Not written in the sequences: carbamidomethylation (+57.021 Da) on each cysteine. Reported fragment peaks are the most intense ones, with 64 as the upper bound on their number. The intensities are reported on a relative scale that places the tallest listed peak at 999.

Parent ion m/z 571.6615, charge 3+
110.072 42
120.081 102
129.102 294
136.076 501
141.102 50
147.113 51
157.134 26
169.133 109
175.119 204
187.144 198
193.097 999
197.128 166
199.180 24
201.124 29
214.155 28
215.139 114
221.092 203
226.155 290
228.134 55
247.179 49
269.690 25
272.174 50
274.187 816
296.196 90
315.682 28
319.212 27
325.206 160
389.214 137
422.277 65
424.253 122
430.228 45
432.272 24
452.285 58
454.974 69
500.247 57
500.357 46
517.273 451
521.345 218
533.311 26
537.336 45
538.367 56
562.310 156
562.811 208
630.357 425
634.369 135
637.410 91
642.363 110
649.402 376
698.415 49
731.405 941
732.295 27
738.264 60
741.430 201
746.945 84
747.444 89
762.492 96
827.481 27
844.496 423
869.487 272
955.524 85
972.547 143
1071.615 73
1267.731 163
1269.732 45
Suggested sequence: GYPKPVVQITLQDVR
Conf.: high, 99%
Chemical formula: C78H129N21O22 | Monoisotopic mass: 1711.9621 Da | Error: +0.3 ppm | Intensity explained: 81% | Bonds covered: 12 of 14 | From protein: Protein FAN (NSMAF, Q92636) | Protein's organism: Homo sapiens
Fragment assignments:
m/z 175.119: y1+
m/z 274.187: y2+
m/z 389.214: y3+
m/z 517.273: y4+
m/z 630.357: y5+
m/z 315.682: y5++
m/z 731.405: y6+
m/z 844.496: y7+
m/z 972.547: y8+
m/z 1071.615: y9+
m/z 1267.731: y11+
m/z 634.369: y11++
m/z 698.415: y12++
m/z 746.945: y13++
m/z 221.092: b2+
m/z 642.363: b6+
m/z 741.430: b7+
m/z 869.487: b8+
m/z 500.247: y4-NH3+
m/z 955.524: y8-NH3+
m/z 533.311: b10-H2O++
m/z 193.097: a2+
m/z 169.133: int. PV-CO
m/z 187.144: int. IT-CO
m/z 197.128: int. PV
m/z 215.139: int. IT
m/z 226.155: int. PK
m/z 228.134: int. VQ
m/z 296.196: int. PVV
m/z 422.277: int. PKPV
m/z 424.253: int. PVVQ
m/z 521.345: int. PKPVV
m/z 537.336: int. PVVQI
m/z 649.402: int. PKPVVQ
m/z 136.076: Imm-Y
m/z 747.444: y13++ iso1

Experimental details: In terms of species, the sample is from Homo sapiens. Fragmentation used: HCD.